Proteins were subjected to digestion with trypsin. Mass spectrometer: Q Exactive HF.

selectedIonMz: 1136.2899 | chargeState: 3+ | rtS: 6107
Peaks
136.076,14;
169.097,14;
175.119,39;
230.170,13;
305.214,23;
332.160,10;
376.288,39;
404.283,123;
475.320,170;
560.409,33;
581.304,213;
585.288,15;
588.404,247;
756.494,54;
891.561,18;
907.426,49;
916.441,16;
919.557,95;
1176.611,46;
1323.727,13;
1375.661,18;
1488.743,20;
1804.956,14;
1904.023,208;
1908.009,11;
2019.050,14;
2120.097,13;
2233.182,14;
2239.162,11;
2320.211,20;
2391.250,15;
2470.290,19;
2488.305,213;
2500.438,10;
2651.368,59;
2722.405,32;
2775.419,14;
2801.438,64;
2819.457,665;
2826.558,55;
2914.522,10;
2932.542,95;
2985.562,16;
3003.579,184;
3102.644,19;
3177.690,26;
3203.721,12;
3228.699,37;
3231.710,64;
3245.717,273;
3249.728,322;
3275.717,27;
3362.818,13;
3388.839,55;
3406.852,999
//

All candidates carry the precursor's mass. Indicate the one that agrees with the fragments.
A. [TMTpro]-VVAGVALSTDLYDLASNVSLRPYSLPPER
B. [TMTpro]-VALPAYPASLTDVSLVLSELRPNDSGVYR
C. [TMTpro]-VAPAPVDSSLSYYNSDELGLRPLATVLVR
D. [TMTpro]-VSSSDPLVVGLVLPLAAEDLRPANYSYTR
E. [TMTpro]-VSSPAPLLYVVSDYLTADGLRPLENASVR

B fits best.

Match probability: 0.99
Fragment assignments:
- immonium Y, 136.076
- internal-PA, 169.097
- y(1), 175.119
- whole tag, 305.214
- internal-PAY, 332.160
- a(1), 376.288
- b(1), 404.283
- b(2), 475.320
- a(3), 560.409
- y(5), 581.304
- internal-PASLTD, 585.288
- b(3), 588.404
- b(5), 756.494
- a(6), 891.561
- y(8), 907.426
- b(6), 919.557
- y(10), 1176.611
- y(12)-NH3, 1375.661
- y(13)-NH3, 1488.743
- y(16), 1804.956
- y(17), 1904.023
- y(18), 2019.050
- y(19), 2120.097
- y(20), 2233.182
- y(21), 2320.211
- y(22), 2391.250
- y(23)-H2O, 2470.290
- y(23), 2488.305
- b(21), 2500.438
- y(24), 2651.368
- y(25), 2722.405
- y(26)-H2O, 2801.438
- y(26), 2819.457
- b(24), 2826.558
- y(27)-H2O, 2914.522
- y(27), 2932.542
- y(28)-H2O, 2985.562
- y(28), 3003.579
- precursor, 3406.852